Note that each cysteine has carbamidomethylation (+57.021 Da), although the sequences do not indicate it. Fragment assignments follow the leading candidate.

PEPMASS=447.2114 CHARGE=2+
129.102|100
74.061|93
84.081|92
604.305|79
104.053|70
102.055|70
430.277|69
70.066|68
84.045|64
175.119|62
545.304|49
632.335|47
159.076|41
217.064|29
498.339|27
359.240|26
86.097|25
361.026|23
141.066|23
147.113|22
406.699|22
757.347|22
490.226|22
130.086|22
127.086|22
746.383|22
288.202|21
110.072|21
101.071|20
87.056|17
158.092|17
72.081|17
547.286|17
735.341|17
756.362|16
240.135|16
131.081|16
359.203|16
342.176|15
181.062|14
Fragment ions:
y1 +R: 175.119
y3 +PS: 359.203
y5 +ST: 547.286
y6 +G: 604.305
y7 +M: 735.341
b2 +TG: 159.076
y1-NH3: 158.092
y3-NH3: 342.176
b2-H2O: 141.066
a1: 74.061
a2: 131.081
imm. P: 70.066
imm. M: 104.053
Putative IDs:
* TGMGSTPSR - highly likely, 95%
Formula: C34H60N12O14S; Protein match: Metalloendopeptidase (MEDL_22844, A0A8S3RQS8); Location: 537-545; Neutral mass: 892.408 Da

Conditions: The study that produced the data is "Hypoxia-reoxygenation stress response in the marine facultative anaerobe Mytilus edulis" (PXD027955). Biological source: Mytilus edulis. Recorded for this sample: material: digestive gland mitochondria; extract: phosphoprotein enrichment; treatment: normoxic control. The protein sample was treated with trypsin for digestion. Mass spectrometer: Q Exactive.